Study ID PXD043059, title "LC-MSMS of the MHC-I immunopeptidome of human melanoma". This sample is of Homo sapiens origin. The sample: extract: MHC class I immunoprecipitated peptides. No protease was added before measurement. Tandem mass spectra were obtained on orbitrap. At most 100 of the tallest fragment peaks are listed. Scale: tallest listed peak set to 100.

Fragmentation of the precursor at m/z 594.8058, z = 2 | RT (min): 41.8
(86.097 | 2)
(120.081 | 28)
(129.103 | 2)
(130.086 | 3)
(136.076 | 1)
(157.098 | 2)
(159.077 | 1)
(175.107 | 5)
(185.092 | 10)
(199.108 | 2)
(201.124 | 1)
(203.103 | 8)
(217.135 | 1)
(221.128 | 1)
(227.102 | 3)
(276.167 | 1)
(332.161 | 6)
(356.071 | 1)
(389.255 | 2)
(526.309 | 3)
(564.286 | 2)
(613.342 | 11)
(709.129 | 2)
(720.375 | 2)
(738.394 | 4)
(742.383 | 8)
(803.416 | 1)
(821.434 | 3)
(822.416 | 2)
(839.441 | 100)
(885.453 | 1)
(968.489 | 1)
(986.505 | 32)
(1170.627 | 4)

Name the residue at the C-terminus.
Threonine (T)

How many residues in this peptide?
Its length is 10 residues.

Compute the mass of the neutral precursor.
1187.597 Da, found by subtracting 1.00728 from the m/z and multiplying the difference by 2.

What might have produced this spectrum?
TTFPESHLRT
Assignment confidence: 99%

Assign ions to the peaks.
839.441: y7+, 986.505: y8+, 120.081: immonium F, 613.342: y5+, 185.092: b2-H2O+, 203.103: b2+, 742.383: y6+, 332.161: b3-H2O+, 175.107: a2+, 821.434: y7-H2O+, 227.102: int(PE), 526.309: y4+, 86.097: immonium L/I, 822.416: y7-NH3+, 389.255: y3+, 720.375: int(PESHLR), 199.108: int(PE-CO), 276.167: y2+, 968.489: y8-H2O+

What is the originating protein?
Gamma-interferon-inducible protein 16 (IFI16, Q16666), residues 419 to 428.